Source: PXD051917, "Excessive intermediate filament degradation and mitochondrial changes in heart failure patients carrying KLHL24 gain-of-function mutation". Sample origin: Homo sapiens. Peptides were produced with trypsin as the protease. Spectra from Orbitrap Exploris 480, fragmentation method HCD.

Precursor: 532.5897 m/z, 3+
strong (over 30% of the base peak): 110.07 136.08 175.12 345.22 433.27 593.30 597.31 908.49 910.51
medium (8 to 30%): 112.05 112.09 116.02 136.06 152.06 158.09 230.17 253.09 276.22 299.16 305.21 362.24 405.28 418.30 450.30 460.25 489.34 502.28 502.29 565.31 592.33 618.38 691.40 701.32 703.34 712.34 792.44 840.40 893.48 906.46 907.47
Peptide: [+304.2071]-GAC[+57.0215]YGADHDLGR (secure, 99%)
Modified residues: a TMTpro tag on the N-terminus and carbamidomethylation on C3; Monoisotopic mass: 1594.7483 Da; Explained intensity: 60%; Backbone bonds with an ion: 9 of 11; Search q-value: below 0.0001; Measured neutral mass: 1594.747 Da; Order not shown by the fragments: G5-A6, L10-G11
Interpreted peaks:
175.12	y1
433.27	b2
136.08	imm Y
110.07	imm H
345.22	y3
593.30	b3
597.31	y5
460.25	y4
362.24	b1
405.28	a2
158.09	y1-NH3
840.40	y8
253.09	internal DH
305.21	intact tag
565.31	a3
299.16	y5^2+
112.09	imm R-NH3
712.34	y6